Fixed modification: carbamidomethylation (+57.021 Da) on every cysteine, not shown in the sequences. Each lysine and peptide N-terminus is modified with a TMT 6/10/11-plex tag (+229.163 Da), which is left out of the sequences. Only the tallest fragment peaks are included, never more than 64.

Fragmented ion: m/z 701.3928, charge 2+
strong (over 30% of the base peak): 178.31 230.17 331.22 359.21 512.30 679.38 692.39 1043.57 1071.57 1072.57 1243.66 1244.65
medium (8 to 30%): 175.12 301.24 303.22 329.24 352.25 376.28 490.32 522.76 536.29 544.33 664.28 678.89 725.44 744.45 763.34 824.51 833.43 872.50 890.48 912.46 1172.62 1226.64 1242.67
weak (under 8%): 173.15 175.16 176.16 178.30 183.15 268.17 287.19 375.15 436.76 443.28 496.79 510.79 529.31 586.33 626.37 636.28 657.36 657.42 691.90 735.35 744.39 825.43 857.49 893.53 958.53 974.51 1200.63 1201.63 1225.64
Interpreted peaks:
175.12 → y1+
833.43 → y8+
1043.57 → y10+
359.21 → b1+
626.37 → b4+
725.44 → b5+
824.51 → b6+
375.15 → y3-NH3+
893.53 → b7-H2O+
331.22 → a1+
692.39 → p-H2O++
268.17 → int(PIG)
230.17 → whole tag
Best hit: EPIGVVSVCGR
Certainty: high
Mods: only the fixed ones | Elemental formula: C57[13C]4H105N16[15N]O18S | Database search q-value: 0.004 | Measured neutral mass: 1400.771 Da | Order not fixed by the main ion series: P2-I3, S7-G10
Probable co-eluting peptide: VNTISAGPLGSR [z=2] - b2+ 443.28, y5+ 529.31, b3+ 544.33, y6+ 586.33, b4+ 657.42, b5+ 744.45, y9+ 857.49, b7+ 872.50, y10+ 958.53, y11+ 1072.57

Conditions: Taxon: Arabidopsis thaliana. Sample details: strain: Col-4; material: seedlings; genotype: wild type; medium: half-strength Murashige and Skoog, 1% sucrose, agar; fraction: 5. The digesting enzyme was trypsin. These are HCD spectra acquired on Orbitrap Fusion Lumos.